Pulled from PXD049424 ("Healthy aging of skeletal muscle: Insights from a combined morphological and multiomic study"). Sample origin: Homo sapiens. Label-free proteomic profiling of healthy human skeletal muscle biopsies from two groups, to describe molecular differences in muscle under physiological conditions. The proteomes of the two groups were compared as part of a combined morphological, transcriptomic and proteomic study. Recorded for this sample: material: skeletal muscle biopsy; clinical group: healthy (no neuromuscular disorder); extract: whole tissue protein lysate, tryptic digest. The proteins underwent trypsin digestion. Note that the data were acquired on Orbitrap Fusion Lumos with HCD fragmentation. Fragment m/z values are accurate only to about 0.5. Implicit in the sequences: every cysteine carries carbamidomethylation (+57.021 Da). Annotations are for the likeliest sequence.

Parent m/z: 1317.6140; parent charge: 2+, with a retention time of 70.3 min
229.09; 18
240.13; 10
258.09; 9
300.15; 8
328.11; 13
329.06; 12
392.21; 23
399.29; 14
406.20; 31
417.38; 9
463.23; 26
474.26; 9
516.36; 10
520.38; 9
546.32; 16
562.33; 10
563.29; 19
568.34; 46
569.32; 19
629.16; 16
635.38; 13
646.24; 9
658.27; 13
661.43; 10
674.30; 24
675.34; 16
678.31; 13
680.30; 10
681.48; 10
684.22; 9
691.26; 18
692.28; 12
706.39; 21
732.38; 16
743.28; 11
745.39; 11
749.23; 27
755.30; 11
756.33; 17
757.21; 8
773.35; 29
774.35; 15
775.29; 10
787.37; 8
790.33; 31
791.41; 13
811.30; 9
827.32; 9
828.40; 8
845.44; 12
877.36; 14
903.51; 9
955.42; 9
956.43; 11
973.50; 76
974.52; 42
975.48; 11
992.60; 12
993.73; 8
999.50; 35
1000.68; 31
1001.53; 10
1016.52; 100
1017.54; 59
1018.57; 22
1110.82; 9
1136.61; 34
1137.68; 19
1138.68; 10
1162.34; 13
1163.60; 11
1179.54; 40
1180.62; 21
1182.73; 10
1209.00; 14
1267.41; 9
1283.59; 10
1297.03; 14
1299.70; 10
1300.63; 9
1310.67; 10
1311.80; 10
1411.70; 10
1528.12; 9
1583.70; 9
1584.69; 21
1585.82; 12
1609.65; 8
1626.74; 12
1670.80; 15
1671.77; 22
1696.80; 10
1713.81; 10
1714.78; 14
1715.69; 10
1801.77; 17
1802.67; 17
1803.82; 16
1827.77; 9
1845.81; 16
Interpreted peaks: y3 +MQK at 406.20, y4 +R[Deamidated] at 563.29, y5 +D at 678.31, y6 +A at 749.23, y9 +PGI at 1016.52, y10 +Y at 1179.54, y11 +M at 1310.67, y12 +T at 1411.70, y12++ at 706.39, y15 +GGT at 1626.74, y16 +S at 1713.81, b2 +DL at 229.09, b3 +Y at 392.21, b4 +A at 463.23, b6 +NN at 691.26, b7 +V at 790.33, y2-NH3 at 258.09, y7-NH3 at 845.44, y9-NH3 at 999.50, y16-NH3 at 1696.80, y17-NH3 at 1827.77, b6-NH3 at 674.30, b7-NH3 at 773.35, b7-NH3 iso1 at 774.35, b7 iso1 at 791.41, y9 iso1 at 1017.54, y10 iso1 at 1180.62, y11 iso1 at 1311.80
Top candidate: DLYANNVMSGGTTMYPGIADR[Deamidated]MQK (possible, 50%) / DLYANNVMSGGTTMYPGIADRMQ[Deamidated]K (unlikely, 35%)
From protein: Actin, alpha skeletal muscle (ACTA1, P68133); Location: 294-317; Measured neutral mass: 2633.213 Da